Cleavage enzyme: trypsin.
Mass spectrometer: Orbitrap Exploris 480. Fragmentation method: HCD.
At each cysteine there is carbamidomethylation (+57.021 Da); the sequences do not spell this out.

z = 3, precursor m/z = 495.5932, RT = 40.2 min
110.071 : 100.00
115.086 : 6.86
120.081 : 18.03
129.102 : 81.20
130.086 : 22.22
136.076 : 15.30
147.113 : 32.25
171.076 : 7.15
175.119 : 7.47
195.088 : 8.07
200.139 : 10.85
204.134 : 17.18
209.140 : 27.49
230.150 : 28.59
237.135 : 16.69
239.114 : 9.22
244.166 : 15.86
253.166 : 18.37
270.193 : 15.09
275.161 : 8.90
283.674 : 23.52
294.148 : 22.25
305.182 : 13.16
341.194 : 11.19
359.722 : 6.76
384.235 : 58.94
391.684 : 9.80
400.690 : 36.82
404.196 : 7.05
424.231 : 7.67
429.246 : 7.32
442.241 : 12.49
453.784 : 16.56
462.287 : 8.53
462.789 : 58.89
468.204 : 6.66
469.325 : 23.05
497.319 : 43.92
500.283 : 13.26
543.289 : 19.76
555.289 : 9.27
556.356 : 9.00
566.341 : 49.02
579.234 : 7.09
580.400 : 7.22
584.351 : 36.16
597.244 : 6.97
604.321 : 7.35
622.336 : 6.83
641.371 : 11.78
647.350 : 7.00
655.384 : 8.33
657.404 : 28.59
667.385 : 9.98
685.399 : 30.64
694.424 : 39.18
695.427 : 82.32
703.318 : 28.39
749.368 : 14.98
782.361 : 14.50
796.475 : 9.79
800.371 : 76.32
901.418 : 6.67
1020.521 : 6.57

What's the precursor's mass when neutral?
Result 1483.758 Da; calc: (m/z − 1.00728) × 3.

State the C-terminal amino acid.
K = lysine.

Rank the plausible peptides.
RLNLSTPCTHTGK (very strong)

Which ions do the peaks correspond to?
110.071 is imm(H), 129.102 is y1-H2O, 800.371 is y7, 384.235 is b3, 566.341 is b5-H2O, 497.319 is b4, 400.690 is y7++, 584.351 is b5, 147.113 is y1, 685.399 is b6, 657.404 is a6, 703.318 is y6, 283.674 is b5-H2O++, 469.325 is a4, 130.086 is y1-NH3, 543.289 is y5, 253.166 is b2-NH3, 204.134 is y2, 270.193 is b2, 782.361 is y7-H2O, 305.182 is y3, 442.241 is y4, 667.385 is b6-H2O, 391.684 is y7-H2O++, 239.114 is int. TH, 556.356 is a5, 424.231 is y4-H2O, 597.244 is int. PCTHT, 901.418 is y8

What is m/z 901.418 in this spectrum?
The signal at m/z 901.418 is annotated y8: the last 8 residues (TPCTHTGK), charge 1+.